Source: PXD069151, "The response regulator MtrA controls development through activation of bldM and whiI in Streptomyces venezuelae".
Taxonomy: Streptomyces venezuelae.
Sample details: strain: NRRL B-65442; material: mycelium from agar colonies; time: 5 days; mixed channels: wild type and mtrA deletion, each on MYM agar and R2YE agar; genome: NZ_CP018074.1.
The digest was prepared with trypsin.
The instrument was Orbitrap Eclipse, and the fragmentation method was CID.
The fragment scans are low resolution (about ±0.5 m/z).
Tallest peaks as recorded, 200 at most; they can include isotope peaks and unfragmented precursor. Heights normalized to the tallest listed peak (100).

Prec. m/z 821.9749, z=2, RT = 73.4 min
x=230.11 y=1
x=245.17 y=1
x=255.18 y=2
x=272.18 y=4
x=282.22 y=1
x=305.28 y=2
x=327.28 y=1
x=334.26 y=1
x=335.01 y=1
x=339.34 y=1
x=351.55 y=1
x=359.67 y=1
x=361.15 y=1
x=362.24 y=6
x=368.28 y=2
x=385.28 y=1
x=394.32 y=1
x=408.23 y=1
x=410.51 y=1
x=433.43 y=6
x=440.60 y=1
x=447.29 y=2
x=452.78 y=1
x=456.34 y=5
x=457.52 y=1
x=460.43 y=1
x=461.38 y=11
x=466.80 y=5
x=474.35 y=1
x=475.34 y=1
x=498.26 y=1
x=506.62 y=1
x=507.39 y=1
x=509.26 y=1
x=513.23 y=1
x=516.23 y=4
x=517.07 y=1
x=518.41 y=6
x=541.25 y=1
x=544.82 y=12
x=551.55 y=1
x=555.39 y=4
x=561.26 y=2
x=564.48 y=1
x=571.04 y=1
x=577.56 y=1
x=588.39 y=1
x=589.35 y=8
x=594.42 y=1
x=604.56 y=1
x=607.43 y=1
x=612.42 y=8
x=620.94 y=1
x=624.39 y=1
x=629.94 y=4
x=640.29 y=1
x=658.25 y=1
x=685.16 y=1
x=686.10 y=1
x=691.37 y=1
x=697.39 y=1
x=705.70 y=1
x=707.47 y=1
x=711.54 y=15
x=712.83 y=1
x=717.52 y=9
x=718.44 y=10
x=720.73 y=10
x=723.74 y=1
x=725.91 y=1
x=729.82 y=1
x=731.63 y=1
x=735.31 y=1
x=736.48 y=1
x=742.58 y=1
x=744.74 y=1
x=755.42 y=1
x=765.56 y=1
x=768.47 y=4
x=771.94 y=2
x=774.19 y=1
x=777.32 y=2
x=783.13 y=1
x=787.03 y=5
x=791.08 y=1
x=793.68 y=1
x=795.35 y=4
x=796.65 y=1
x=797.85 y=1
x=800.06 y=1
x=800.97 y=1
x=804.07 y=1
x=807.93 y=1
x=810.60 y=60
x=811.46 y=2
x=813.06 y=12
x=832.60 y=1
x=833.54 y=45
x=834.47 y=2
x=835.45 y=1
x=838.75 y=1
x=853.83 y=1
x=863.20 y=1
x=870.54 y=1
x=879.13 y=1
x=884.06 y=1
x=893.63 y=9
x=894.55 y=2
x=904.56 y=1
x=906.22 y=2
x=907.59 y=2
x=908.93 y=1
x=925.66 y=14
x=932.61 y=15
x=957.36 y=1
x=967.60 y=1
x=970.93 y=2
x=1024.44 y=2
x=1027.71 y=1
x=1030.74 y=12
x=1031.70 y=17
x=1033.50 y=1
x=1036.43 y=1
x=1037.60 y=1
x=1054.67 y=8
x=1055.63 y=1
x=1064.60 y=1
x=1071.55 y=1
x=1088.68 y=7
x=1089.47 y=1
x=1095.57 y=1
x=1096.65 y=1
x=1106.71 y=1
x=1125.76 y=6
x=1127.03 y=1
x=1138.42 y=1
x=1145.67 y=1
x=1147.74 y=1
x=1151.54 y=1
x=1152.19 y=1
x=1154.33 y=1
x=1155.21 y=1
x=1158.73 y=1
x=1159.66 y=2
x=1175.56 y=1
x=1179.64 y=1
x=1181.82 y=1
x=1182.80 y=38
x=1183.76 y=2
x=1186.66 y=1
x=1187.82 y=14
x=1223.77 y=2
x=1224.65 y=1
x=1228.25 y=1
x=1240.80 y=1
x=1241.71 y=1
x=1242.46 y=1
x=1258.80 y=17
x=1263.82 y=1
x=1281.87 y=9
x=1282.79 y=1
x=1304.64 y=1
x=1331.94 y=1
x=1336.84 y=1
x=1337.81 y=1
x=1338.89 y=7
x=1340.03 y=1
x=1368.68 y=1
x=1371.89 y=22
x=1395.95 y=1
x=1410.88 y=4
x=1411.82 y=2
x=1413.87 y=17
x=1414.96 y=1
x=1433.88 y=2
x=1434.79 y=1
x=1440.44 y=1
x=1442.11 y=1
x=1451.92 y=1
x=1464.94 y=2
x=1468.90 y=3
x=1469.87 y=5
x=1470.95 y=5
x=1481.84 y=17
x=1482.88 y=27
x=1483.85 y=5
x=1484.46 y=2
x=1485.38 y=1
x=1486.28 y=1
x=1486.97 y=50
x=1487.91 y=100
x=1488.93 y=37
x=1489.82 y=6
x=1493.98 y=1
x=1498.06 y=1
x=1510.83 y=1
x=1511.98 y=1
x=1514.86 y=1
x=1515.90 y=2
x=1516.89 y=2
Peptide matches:
  (+304.21)-GVGAEDVVGVALPR: 99%
Molecular formula: C66[13C]7H124N18[15N]2O22
Calculated mass: 1641.9375 Da
Mass error: -1.3 ppm
Cleavages seen: 13 of 13
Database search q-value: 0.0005
Assignments:
* 255.18 = y2-NH3
* 272.18 = y2
* 362.24 = b1
* 433.43 = a2
* 456.34 = y4
* 457.52 = y4 iso1
* 461.38 = b2
* 518.41 = b3
* 555.39 = y5
* 589.35 = b4
* 612.42 = y6
* 711.54 = y7
* 718.44 = b5
* 810.60 = y8
* 811.46 = y8 iso1
* 813.06 = precursor-H2O++
* 833.54 = b6
* 834.47 = b6 iso1
* 925.66 = y9
* 932.61 = b7
* 1031.70 = b8
* 1054.67 = y10
* 1055.63 = y10 iso1
* 1088.68 = b9
* 1125.76 = y11
* 1182.80 = y12
* 1183.76 = y12 iso1
* 1187.82 = b10
* 1258.80 = b11
* 1281.87 = y13
* 1282.79 = y13 iso1
* 1371.89 = b12
* 1468.90 = b13